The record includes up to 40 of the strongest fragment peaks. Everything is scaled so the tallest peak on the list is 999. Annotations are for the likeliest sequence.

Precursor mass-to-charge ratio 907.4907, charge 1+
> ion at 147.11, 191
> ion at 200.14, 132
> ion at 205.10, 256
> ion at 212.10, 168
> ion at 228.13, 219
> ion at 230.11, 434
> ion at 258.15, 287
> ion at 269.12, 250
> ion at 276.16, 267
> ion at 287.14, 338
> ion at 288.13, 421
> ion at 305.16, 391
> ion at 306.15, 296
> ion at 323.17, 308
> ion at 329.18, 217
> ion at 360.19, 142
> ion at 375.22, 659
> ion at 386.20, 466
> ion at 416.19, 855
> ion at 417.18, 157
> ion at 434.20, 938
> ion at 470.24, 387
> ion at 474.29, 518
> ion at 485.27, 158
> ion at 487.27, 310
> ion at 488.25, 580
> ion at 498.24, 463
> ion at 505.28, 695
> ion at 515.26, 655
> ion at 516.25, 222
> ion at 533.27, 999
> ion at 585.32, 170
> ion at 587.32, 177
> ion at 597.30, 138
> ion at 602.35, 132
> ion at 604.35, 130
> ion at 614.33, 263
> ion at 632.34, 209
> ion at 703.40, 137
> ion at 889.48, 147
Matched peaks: {"147.11": "y1+ +K", "276.16": "y2+ +E", "375.22": "y3+ +V", "474.29": "y4+ +V", "602.35": "y5+ +Q", "703.40": "y6+ +T", "205.10": "b2+ +FG", "306.15": "b3+ +T", "434.20": "b4+ +Q", "533.27": "b5+ +V", "632.34": "b6+ +V", "258.15": "y2-H2O+", "585.32": "y5-NH3+", "416.19": "b4-H2O+", "417.18": "b4-NH3+", "515.26": "b5-H2O+", "516.25": "b5-NH3+", "614.33": "b6-H2O+", "505.28": "a5+", "604.35": "a6+", "889.48": "p-H2O+", "200.14": "internal-QV-CO", "212.10": "internal-TQ-H2O", "228.13": "internal-QV", "230.11": "internal-TQ", "269.12": "internal-GTQ-H2O", "287.14": "internal-GTQ", "329.18": "internal-TQV", "386.20": "internal-GTQV"}
Match: FGTQVVEK
Confidence: 0.99
PTMs: none | Formula: C41H66N10O13 | Calculated monoisotopic mass: 906.4811 Da | Share of listed intensity explained: 75% | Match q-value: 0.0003 | Observed mass: 906.483 Da | Order taken from the database: F1-G2

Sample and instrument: Organism of origin: Homo sapiens. These are peptides measured without any protease digest. For these measurements the instrument was Orbitrap Fusion.